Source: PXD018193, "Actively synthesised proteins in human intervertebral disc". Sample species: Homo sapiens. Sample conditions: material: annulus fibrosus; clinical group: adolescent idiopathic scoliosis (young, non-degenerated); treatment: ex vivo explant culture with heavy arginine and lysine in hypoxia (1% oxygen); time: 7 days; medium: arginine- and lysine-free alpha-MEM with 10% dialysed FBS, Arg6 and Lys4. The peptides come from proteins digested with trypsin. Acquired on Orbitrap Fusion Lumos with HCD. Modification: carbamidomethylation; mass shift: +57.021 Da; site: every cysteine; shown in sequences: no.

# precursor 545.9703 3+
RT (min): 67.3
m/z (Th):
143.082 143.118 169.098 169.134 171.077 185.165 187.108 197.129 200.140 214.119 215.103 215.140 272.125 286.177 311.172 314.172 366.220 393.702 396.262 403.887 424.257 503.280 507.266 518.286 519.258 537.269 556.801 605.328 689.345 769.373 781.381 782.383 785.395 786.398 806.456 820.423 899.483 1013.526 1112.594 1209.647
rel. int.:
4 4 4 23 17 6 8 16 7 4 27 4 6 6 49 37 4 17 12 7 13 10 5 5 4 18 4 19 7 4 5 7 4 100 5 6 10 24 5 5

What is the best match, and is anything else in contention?
VDVIPVNLPGEHGQR[Label:13C(6)]
Match confidence: 0.99

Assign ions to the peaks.
169.134 → int(PV-CO)
187.108 → a2
197.129 → int(PV)
214.119 → int(VN)
215.103 → b2
286.177 → a3
311.172 → int(PVN)
314.172 → b3
366.220 → y3
393.702 → y7²⁺
424.257 → int(IPVN)
503.280 → y4
507.266 → y9²⁺
556.801 → y10²⁺
605.328 → y11²⁺
689.345 → y6
769.373 → y7-NH3
786.398 → y7
899.483 → y8
1013.526 → y9
1112.594 → y10
1209.647 → y11

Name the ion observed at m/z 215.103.
m/z 215.103 is due to b2, that is, the first 2 residues (VD), charge 1+.

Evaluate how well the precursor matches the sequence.
Calculated m/z 545.9685 implies an error of +3.4 ppm.